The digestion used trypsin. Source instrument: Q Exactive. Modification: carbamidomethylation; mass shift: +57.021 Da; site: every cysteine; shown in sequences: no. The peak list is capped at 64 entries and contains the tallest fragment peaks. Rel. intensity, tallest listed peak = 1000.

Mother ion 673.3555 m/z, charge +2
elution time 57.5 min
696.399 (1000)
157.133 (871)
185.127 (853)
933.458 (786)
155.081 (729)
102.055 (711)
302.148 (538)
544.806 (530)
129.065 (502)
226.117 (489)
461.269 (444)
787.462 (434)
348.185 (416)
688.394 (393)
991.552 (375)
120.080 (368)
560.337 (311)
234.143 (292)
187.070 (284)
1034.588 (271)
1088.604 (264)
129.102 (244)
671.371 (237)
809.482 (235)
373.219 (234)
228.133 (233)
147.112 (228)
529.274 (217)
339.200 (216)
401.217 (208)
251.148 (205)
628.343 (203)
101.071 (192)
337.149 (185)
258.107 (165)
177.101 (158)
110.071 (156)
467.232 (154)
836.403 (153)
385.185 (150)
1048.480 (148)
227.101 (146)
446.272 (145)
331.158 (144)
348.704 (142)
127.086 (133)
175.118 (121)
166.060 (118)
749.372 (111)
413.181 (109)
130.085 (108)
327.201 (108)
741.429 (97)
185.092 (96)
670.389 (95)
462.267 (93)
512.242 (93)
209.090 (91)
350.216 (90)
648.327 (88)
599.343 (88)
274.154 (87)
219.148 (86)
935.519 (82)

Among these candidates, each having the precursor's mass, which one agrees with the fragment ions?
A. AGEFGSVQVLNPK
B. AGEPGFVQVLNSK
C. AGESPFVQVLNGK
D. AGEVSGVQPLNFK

It is B, AGEPGFVQVLNSK.

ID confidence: 99%
Annotated peaks: 101.071 (a2) | 102.055 (immonium E) | 120.080 (immonium F) | 129.065 (b2) | 129.102 (y1-H2O) | 130.085 (y1-NH3) | 147.112 (y1) | 234.143 (y2) | 258.107 (b3) | 302.148 (internal-PGF) | 327.201 (internal-VQV) | 331.158 (y3-NH3) | 337.149 (b4-H2O) | 348.185 (y3) | 401.217 (internal-PGFV) | 461.269 (y4) | 529.274 (internal-PGFVQ) | 544.806 (y10++) | 560.337 (y5) | 628.343 (internal-PGFVQV) | 670.389 (y6-H2O) | 671.371 (y6-NH3) | 688.394 (y6) | 787.462 (y7) | 991.552 (y9) | 1088.604 (y10)